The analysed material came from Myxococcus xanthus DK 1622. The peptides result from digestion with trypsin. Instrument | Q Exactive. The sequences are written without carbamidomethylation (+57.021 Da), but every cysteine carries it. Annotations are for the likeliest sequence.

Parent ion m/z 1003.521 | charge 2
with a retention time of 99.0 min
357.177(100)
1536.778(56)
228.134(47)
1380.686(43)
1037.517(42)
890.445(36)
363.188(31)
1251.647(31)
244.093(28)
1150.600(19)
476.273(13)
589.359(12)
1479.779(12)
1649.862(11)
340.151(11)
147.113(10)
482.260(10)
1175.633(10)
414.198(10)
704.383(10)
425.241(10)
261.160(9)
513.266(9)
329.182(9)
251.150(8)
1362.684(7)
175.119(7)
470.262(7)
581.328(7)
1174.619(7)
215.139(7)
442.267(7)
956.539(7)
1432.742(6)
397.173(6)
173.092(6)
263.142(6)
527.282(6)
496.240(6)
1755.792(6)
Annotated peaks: 147.113 = y1, 215.139 = internal TL, 228.134 = b2, 244.093 = internal NE, 261.160 = internal LF, 329.182 = a3, 340.151 = b3-NH3, 357.177 = b3, 363.188 = y3, 414.198 = internal NEIG, 442.267 = a4, 470.262 = b4, 476.273 = y4, 527.282 = b5, 589.359 = y5, 704.383 = y6, 890.445 = y8, 1037.517 = y9, 1150.600 = y10, 1251.647 = y11, 1362.684 = y12-H2O, 1380.686 = y12, 1536.778 = y14, 1649.862 = y15
First choice: INEIGVETLFGEDLISEK (firm)
Formula: C89H144N20O32; Calculated monoisotopic mass: 2005.0256 Da; Explained intensity: 82%; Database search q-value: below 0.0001; Protein's organism: Myxococcus xanthus; Observed mass: 2005.027 Da